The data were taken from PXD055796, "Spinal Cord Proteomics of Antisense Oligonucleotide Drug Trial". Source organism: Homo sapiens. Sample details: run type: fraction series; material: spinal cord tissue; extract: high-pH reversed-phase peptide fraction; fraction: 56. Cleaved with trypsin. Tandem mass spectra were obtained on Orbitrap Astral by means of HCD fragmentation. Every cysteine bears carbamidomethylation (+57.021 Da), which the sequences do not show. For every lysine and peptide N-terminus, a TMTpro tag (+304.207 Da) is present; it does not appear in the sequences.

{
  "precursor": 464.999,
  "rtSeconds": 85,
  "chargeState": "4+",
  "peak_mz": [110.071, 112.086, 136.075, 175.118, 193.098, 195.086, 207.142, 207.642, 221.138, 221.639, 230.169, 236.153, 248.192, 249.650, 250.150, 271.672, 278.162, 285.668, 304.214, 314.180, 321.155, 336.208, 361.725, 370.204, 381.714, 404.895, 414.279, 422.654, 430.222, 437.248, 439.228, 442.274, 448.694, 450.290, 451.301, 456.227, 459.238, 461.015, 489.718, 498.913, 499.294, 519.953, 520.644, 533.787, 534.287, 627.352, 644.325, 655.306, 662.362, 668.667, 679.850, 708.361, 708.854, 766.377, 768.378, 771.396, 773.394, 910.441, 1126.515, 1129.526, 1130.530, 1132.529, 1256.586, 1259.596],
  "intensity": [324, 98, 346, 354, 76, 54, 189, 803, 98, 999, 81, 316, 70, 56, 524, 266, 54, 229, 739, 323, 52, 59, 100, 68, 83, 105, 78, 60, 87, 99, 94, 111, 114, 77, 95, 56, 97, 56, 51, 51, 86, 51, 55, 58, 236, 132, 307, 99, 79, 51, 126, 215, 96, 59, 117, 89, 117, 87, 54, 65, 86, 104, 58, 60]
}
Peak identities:
mz,ion
175.118,y1
304.214,y2++
361.725,y3++
534.287,y6++
644.325,y8++
679.850,y9++
708.361,y10++
442.274,b1
221.639,b1++
499.294,b2
250.150,b2++
285.668,b3++
627.352,b4
314.180,b4++
439.228,b6++
430.222,b6-H2O++
414.279,a1
110.071,H immonium
112.086,R-NH3 immonium
136.075,Y immonium
Putative peptide: HGAGYSEEDKR (0.99)
Mods: only the fixed ones
Molecular formula: C67[13C]14H127N19[15N]4O26
Theoretical neutral mass: 1855.9674 Da
Bond coverage: 9 of 10
Organism: Homo sapiens
Neutral mass: 1855.967 Da
Specificity: one end was not made by the enzyme